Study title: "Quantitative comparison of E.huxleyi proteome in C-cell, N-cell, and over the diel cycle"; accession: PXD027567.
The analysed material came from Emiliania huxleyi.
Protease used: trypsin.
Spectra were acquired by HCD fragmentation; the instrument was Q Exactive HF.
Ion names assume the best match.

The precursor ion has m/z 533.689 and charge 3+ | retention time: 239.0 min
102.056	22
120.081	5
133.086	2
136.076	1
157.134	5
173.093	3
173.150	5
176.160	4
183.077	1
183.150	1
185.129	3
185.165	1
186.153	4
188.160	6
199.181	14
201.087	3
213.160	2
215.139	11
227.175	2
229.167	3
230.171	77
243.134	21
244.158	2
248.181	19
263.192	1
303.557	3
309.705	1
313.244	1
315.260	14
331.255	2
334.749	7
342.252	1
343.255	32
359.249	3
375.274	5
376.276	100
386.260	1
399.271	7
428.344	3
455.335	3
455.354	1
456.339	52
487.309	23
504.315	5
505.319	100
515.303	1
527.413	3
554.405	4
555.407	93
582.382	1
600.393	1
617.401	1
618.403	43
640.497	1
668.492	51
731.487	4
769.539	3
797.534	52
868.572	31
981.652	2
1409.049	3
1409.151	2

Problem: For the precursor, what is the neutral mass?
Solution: Evaluating 3 × (m/z − 1.00728) gives 1598.045 Da.

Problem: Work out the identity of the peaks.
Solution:
376.276,y1 +K(+229.16)
505.319,y2 +E
618.403,y3 +L
309.705,y3 2+
731.487,y4 +L
343.255,b1 +(+229.16)-I
456.339,b2 +I
555.407,b3 +V
668.492,b4 +L
797.534,b5 +E
868.572,b6 +A
981.652,b7 +L
359.249,y1-NH3
487.309,y2-H2O
244.158,y2-H2O 2+
600.393,y3-H2O
315.260,a1
428.344,a2
527.413,a3
640.497,a4
769.539,a5
157.134,int AL-CO
173.093,int EA-CO
183.077,int EA-H2O
185.129,int AL
185.165,int IV-CO
199.181,int LL-CO
201.087,int EA
213.160,int IV
215.139,int LE-CO
227.175,int LL
243.134,int LE
102.056,imm. E
230.171,cleaved tag

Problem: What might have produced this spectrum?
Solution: (+229.16)-IIVLEALLEK(+229.16) - very high

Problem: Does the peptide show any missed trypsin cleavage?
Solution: None.

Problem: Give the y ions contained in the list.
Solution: y1, y2, y3 and y4.